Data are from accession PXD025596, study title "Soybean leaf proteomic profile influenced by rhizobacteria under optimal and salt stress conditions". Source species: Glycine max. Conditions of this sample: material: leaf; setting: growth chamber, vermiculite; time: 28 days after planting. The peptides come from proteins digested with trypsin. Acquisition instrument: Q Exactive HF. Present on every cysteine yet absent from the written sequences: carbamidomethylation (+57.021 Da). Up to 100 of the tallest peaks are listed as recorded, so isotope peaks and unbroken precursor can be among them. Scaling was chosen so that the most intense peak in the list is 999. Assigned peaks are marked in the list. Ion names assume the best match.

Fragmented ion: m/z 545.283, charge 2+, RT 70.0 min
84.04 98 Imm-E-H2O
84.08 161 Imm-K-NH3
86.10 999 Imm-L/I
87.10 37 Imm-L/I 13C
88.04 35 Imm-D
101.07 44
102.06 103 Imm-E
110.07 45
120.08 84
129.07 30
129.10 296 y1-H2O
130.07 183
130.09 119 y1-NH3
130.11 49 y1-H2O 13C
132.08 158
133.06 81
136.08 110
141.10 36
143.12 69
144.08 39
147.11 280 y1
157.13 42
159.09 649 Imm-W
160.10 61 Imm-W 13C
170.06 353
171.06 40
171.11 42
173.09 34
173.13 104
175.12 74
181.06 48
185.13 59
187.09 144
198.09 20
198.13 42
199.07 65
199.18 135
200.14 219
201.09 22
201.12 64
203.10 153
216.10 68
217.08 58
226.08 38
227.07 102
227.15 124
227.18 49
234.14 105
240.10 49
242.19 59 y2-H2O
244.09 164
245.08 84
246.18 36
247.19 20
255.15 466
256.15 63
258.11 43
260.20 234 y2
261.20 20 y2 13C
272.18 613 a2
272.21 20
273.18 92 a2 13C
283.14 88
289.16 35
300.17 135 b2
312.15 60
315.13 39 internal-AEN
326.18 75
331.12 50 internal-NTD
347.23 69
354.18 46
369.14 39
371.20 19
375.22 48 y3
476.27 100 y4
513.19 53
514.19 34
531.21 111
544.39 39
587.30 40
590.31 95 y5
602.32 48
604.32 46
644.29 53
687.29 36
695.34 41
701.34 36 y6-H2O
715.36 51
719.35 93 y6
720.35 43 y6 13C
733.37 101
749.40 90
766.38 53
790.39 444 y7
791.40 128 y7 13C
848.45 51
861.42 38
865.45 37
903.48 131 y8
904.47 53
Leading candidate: WLAENTDIK
Match confidence: 0.99
Other candidates: none in contention
PTMs: none
Molecular formula: C49H76N12O16
Monoisotopic mass: 1088.5502 Da
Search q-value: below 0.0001
Order not fixed by the main ion series: none